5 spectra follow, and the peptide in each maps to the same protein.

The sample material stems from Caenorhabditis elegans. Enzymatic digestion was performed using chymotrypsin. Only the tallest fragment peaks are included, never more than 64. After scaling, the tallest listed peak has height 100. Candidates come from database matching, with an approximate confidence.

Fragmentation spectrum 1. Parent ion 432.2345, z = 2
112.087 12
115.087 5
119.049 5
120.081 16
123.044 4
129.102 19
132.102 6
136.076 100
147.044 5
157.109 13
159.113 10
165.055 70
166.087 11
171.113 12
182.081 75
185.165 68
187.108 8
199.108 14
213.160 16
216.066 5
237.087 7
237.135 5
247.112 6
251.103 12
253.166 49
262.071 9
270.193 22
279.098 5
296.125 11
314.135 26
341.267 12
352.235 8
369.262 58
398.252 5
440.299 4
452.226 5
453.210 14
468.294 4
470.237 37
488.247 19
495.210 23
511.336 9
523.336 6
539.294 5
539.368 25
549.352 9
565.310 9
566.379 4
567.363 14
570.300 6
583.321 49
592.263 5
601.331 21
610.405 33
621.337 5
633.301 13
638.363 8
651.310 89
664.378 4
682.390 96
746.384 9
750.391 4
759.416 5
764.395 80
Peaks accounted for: 182.081 y1; 495.210 y4; 651.310 y5; 764.395 y6; 213.160 b2; 369.262 b3; 567.363 b5; 682.390 b6; 279.098 y2-H2O; 633.301 y5-H2O; 746.384 y6-H2O; 352.235 b3-NH3; 549.352 b5-H2O; 664.378 b6-H2O; 185.165 a2; 341.267 a3; 539.368 a5; 171.113 internal PT-CO; 199.108 internal PT; 270.193 internal LR; 296.125 internal PTD-H2O; 314.135 internal PTD; 468.294 internal LRPT; 470.237 internal RPTD; 112.087 Imm-R-NH3; 136.076 Imm-Y
Peptide matches:
1. VLRPTDY (high)

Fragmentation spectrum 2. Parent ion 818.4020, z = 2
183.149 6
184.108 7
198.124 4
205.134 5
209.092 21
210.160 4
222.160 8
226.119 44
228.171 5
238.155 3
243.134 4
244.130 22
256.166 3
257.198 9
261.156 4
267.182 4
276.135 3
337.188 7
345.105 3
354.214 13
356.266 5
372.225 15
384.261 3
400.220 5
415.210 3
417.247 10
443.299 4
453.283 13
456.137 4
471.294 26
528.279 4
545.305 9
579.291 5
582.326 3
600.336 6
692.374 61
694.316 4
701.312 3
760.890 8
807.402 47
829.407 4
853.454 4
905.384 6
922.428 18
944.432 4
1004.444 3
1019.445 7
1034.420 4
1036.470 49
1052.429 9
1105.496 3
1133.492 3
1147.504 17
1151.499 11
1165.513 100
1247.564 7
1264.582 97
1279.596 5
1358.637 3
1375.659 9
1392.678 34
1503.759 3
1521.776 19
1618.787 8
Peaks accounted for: 417.247 y3; 545.305 y4; 692.374 y5; 807.402 y6; 922.428 y7; 1036.470 y8; 1165.513 y9; 1264.582 y10; 1392.678 y11; 760.890 y12^2; 244.130 b2; 372.225 b3; 471.294 b4; 600.336 b5; 829.407 b7; 415.210 b7^2; 944.432 b8; 1375.659 b11; 243.134 y2-H2O; 400.220 y3-NH3; 528.279 y4-NH3; 1019.445 y8-NH3; 1147.504 y9-H2O; 1247.564 y10-NH3; 1503.759 y12-NH3; 226.119 b2-H2O; 354.214 b3-H2O; 453.283 b4-H2O; 582.326 b5-H2O; 1358.637 b11-NH3; 443.299 a4; 228.171 internal KV; 257.198 internal KK; 276.135 internal FQ; 345.105 internal NDD; 356.266 internal KKV
Peptide matches:
1. DKKVENDDFQREL (high)

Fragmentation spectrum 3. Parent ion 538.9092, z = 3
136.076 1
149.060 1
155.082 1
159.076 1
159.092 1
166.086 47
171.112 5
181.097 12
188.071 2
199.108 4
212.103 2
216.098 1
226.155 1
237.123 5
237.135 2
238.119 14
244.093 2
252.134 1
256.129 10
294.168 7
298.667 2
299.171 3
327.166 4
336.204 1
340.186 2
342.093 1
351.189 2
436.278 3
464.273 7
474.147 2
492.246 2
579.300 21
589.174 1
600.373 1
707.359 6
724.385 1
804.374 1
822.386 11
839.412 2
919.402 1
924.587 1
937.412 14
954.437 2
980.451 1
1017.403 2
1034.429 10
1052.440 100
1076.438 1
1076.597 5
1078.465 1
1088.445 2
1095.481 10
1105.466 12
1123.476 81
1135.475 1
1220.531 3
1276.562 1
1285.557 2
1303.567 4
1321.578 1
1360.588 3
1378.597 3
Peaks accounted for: 166.086 y1; 237.123 y2; 492.246 y5; 294.168 b2; 351.189 b3; 464.273 b4; 579.300 b5; 707.359 b6; 822.386 b7; 937.412 b8; 1052.440 b9; 1123.476 b10; 1220.531 b11; 1321.578 b12; 1378.597 b13; 804.374 b7-H2O; 919.402 b8-H2O; 1034.429 b9-H2O; 1105.466 b10-H2O; 1303.567 b12-H2O; 1360.588 b13-H2O; 436.278 a4; 1095.481 a10; 159.076 internal TG; 171.112 internal GL; 181.097 internal PT-H2O; 199.108 internal PT; 216.098 internal DQ-CO; 238.119 internal PTG-H2O; 244.093 internal DQ; 256.129 internal PTG; 327.166 internal APTG; 474.147 internal DQDD
Peptide matches:
1. RHGLDQDDDAPTGAF (high)

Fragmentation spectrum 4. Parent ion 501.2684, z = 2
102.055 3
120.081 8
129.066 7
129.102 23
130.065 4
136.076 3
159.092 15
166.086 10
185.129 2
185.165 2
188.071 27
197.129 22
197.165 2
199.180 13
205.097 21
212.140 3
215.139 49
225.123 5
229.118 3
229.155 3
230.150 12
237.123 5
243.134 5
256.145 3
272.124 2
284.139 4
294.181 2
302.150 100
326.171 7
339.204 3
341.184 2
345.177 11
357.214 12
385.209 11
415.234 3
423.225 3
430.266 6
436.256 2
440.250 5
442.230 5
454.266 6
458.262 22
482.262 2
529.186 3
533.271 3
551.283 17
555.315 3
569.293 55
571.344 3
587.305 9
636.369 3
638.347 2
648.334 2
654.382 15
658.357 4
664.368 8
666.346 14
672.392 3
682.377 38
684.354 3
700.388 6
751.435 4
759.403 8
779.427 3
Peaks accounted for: 205.097 y1; 302.150 y2; 415.234 y3; 658.357 y5; 759.403 y6; 243.134 b2; 587.305 b5; 700.388 b6; 284.139 y2-H2O; 225.123 b2-H2O; 326.171 b3-H2O; 454.266 b4-H2O; 569.293 b5-H2O; 682.377 b6-H2O; 779.427 b7-H2O; 102.055 a1; 215.139 a2; 672.392 a6; 212.140 internal TK-H2O; 229.118 internal DL; 230.150 internal TK; 345.177 internal TKD; 357.214 internal KDL; 458.262 internal ITKD; 159.092 Imm-W
Peptide matches:
1. EITKDLPW (high)

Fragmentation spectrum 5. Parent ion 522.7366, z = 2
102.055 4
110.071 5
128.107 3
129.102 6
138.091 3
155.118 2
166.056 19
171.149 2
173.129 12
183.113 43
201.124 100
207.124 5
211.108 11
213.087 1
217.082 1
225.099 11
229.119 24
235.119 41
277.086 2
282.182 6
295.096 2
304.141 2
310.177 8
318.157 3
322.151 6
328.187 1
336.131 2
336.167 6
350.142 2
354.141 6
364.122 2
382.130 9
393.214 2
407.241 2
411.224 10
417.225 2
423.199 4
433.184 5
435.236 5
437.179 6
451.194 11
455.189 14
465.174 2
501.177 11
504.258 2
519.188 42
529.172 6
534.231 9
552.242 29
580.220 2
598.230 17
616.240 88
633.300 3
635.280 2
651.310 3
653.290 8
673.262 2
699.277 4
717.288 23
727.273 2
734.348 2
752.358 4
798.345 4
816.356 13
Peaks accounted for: 166.056 y1; 295.096 y2; 382.130 y3; 519.188 y4; 616.240 y5; 717.288 y6; 816.356 y7; 229.119 b2; 328.187 b3; 277.086 y2-H2O; 364.122 y3-H2O; 455.189 y4-CH4SO; 501.177 y4-H2O; 552.242 y5-CH4SO; 598.230 y5-H2O; 653.290 y6-CH4SO; 699.277 y6-H2O; 350.142 y6-H2O^2; 752.358 y7-CH4SO; 798.345 y7-H2O; 211.108 b2-H2O; 310.177 b3-H2O; 411.224 b4-H2O; 102.055 a1; 201.124 a2; 207.124 internal PH-CO; 217.082 internal SE; 225.099 internal HS; 235.119 internal PH; 304.141 internal PHS-H2O; 318.157 internal TPH-H2O; 322.151 internal PHS; 336.131 internal HSE-H2O; 336.167 internal TPH; 354.141 internal HSE; 423.199 internal TPHS; 435.236 internal VTPH; 451.194 internal PHSE; 110.071 Imm-H
Peptide matches:
1. EVVTPHSEM[Oxidation] (high)

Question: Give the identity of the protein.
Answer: Probable rRNA-processing protein EBP2 homolog (C18A3.3, Q09958).

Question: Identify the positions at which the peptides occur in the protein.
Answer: EITKDLPW (98-105), EVVTPHSEM (110-118), DKKVENDDFQREL (119-131), VLRPTDY (155-161), RHGLDQDDDAPTGAF (244-258).

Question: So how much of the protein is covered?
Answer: The covered part amounts to 52 of 340 residues (15%).